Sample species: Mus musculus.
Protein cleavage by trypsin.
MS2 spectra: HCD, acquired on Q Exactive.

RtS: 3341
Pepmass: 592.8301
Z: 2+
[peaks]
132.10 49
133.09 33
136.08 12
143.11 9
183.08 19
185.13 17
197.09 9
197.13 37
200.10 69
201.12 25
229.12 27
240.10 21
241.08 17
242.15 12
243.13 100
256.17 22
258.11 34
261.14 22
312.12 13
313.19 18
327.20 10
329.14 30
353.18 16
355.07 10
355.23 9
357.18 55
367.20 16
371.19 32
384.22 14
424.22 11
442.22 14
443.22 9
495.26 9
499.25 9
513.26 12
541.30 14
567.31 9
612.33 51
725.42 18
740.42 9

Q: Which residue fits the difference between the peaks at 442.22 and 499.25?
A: The gap amounts to 57.03; the matching residue is glycine (G) at residue mass 57.02.

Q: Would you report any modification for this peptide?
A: The answer is no.

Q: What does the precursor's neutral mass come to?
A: 1183.646 Da, from (m/z − 1.00728) × 2.

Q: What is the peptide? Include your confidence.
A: LAQEGLEPTVK
Conf.: 0.90

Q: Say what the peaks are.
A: 185.13 = b2 | 313.19 = b3 | 424.22 = b4-H2O | 442.22 = b4 | 499.25 = b5 | 612.33 = b6 | 725.42 = y7-H2O

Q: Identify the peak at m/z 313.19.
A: m/z 313.19 is b3: the first 3 residues (LAQ), charge 1+.